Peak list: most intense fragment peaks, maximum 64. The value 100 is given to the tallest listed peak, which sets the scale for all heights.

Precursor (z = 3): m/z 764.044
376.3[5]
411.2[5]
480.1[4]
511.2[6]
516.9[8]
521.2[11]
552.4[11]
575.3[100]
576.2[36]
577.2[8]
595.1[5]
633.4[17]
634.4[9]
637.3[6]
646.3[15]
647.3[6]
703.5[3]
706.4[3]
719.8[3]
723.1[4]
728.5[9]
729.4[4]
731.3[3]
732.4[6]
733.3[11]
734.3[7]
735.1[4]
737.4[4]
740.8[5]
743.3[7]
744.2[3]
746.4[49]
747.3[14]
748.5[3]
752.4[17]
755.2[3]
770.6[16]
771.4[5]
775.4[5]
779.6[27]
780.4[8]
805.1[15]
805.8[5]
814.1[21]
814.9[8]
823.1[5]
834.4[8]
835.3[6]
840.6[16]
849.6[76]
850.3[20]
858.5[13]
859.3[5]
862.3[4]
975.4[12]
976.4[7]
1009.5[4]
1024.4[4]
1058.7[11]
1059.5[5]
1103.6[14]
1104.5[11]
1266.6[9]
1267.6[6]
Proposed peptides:
1. [TMT6plex]-DITDTSIGAYW[Trp->Kynurenin]TSAP[Oxidation]GMVR (confidence 75%)
2. [TMT6plex]-DITDTSIGAYW[Trp->Kynurenin]TSAPGM[Oxidation]VR (confidence 10%)
Peak labels (top candidate):
516.9 b8^2+
552.4 b9^2+
575.3 y5
576.2 y5 13C
646.3 y6
647.3 y6 13C
719.8 b11-H2O^2+
733.3 y7
770.6 b12-H2O^2+
775.4 b5
779.6 b12^2+
814.1 b13-H2O^2+
823.1 b13^2+
834.4 y8
849.6 b14-H2O^2+
858.5 b14^2+
862.3 b6
975.4 b7
976.4 b7 13C
1024.4 y9
1058.7 b18^2+
1103.6 b9
1104.5 b9 13C
1266.6 b10
1267.6 b10 13C

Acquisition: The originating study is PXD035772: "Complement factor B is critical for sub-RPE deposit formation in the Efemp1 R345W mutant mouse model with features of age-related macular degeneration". The sample was obtained from Mus musculus. Cleavage enzyme: trypsin. Spectra from Orbitrap Fusion Lumos, fragmentation method CID. Fragment m/z values are accurate only to about 0.5.